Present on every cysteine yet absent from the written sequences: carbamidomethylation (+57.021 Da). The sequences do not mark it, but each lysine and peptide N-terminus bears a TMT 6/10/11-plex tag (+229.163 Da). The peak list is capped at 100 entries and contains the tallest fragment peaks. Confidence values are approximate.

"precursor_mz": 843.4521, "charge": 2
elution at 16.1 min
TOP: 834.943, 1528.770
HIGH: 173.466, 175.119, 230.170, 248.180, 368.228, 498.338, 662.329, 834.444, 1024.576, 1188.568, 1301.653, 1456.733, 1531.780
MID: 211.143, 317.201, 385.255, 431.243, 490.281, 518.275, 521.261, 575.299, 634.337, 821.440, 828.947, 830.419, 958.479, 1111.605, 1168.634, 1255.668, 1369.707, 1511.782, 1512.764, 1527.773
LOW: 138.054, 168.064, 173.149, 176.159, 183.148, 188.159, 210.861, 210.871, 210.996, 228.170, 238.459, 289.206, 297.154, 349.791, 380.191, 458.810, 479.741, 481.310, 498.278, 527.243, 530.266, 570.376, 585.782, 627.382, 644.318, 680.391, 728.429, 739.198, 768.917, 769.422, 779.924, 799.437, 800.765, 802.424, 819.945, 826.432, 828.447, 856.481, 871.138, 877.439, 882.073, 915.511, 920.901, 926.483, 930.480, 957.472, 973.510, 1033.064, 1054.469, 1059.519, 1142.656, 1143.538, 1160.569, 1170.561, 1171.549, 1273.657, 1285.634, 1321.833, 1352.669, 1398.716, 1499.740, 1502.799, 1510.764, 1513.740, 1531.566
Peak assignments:
mz,ion
175.12,y1+
385.26,y3+
498.34,y4+
627.38,y5+
728.43,y6+
856.48,y7+
1024.58,y9+
1111.61,y10+
1168.63,y11+
1255.67,y12+
1369.71,y13+
317.20,b1+
431.24,b2+
518.28,b3+
575.30,b4+
662.33,b5+
830.42,b7+
958.48,b8+
1059.52,b9+
1188.57,b10+
1301.65,b11+
1398.72,b12+
1511.78,b13+
368.23,y3-NH3+
481.31,y4-NH3+
1352.67,y13-NH3+
644.32,b5-H2O+
1170.56,b10-H2O+
1171.55,b10-NH3+
289.21,a1+
490.28,a3+
634.34,a5+
802.42,a7+
930.48,a8+
1160.57,a10+
1273.66,a11+
834.44,parent-H2O++
834.94,parent-NH3++
183.15,internal LP-CO
211.14,internal LP
297.15,internal PAQ
527.24,internal PAQTE
230.17,intact tag
Possible peptides:
* SNSGSPAQTELPLR	99%
Mods: only the fixed ones
Elemental formula: C68[13C]4H121N20[15N]O25
Theoretical neutral mass: 1684.8947 Da
Explained intensity: 63%
Cleavages seen: 12 of 13
Taxon: Chaetomium thermophilum
Precursor neutral mass: 1684.890 Da

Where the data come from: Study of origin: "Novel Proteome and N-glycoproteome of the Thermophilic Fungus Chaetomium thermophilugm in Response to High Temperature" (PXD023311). organism=Thermochaetoides thermophila. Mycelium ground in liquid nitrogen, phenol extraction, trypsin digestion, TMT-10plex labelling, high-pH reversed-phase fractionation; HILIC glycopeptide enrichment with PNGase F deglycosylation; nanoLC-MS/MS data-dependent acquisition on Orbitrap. Sample details: strain: CGMCC 3.17990; material: mycelium; medium: CCM medium; time: 3 days growth; temperature: 30, 50 and 55 °C mixed in one TMT set; fraction: 18. Digestion protease: trypsin. MS instrument: Q Exactive Plus | fragmentation: HCD.